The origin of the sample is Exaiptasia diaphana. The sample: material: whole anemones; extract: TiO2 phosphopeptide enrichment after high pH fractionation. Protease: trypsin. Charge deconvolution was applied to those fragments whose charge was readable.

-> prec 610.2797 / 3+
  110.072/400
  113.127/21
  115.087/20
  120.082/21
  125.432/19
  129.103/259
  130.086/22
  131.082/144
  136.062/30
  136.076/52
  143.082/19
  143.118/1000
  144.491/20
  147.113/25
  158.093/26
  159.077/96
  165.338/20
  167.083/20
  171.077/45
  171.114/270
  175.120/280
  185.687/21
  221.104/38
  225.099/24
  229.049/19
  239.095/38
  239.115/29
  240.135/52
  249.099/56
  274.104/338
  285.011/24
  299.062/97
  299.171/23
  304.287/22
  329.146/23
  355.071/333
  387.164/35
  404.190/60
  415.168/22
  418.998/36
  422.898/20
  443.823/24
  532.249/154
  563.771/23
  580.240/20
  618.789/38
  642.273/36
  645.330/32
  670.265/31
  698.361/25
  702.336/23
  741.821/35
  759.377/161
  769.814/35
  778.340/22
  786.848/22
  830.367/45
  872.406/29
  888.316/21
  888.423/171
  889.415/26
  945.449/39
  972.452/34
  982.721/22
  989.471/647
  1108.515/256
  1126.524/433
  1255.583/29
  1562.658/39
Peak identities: imm. H 110.072 | internal SA-CO 131.082 | a2 143.118 | y1-NH3 158.093 | internal SA 159.077 | b2 171.114 | y1 175.120 | internal HT-H2O 221.104 | internal HT 239.115 | b3-H2O 240.135 | internal SAD 274.104 | y3-NH3 387.164 | y3 404.190 | y4 532.249 | y9 2+ 563.771 | y10-H2O 2+ 618.789 | y5 645.330 | y12-H2O 2+ 741.821 | y6 759.377 | y7 888.423 | y7 M+1 889.415 | y8-NH3 972.452 | y8 989.471 | y9-H2O 1108.515 | y9 1126.524
Sequence: AVSADMQHTENIQNDR
Match confidence: 99%
Other contenders: -
PTMs: none
Molecular formula: C72H117N25O29S
Theoretical neutral mass: 1827.8170 Da
Backbone bonds with an ion: 9 of 15
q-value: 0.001
Protein's organism: Exaiptasia diaphana
Order not fixed by the main ion series: A1-V2, S3-Q7, N14-D15